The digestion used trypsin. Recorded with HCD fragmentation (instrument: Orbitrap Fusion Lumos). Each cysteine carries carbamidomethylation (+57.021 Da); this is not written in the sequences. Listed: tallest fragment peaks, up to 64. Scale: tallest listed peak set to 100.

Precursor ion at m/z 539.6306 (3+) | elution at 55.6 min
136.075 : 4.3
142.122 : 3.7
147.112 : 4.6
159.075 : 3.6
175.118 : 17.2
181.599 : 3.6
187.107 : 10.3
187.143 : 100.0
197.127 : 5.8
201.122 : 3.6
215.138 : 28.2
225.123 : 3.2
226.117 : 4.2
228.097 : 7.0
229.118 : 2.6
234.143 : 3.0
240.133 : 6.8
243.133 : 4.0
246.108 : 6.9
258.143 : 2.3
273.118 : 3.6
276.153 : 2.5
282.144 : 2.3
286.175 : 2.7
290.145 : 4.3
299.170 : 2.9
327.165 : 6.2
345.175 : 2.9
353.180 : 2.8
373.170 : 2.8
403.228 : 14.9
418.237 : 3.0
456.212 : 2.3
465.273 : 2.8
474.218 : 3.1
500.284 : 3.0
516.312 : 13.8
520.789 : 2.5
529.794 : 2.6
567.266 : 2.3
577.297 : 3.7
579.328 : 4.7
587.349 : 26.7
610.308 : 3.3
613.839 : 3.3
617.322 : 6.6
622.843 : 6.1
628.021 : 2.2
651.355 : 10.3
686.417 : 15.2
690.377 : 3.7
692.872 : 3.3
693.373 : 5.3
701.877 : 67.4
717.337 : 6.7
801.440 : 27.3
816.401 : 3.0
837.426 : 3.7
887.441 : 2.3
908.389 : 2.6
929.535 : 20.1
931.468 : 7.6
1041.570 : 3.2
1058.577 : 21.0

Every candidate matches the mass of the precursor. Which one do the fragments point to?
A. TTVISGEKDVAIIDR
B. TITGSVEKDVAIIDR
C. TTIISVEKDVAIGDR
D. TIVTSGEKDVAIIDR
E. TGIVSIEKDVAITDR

Which one? B, TITGSVEKDVAIIDR. A count of matched b and y ions gives 12 for A, 17 for B, 5 for C, 14 for D and 3 for E.

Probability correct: 0.99
Ions assigned:
159.075	internal TG
175.118	y1
187.107	internal SV
187.143	a2
197.127	b2-H2O
201.122	internal VE-CO
215.138	b2
228.097	internal TGS-H2O
229.118	internal VE
240.133	internal EK-H2O
246.108	internal TGS
258.143	internal EK
273.118	y2-NH3
290.145	y2
345.175	internal TGSV
373.170	internal EKD
403.228	y3
465.273	y8++
516.312	y4
520.789	y9-H2O++
529.794	y9++
579.328	y10++
587.349	y5
613.839	y11-H2O++
622.843	y11++
651.355	y12++
686.417	y6
692.872	y13-H2O++
693.373	y13-H2O++ M+1
701.877	y13++
801.440	y7
929.535	y8
931.468	b9
1058.577	y9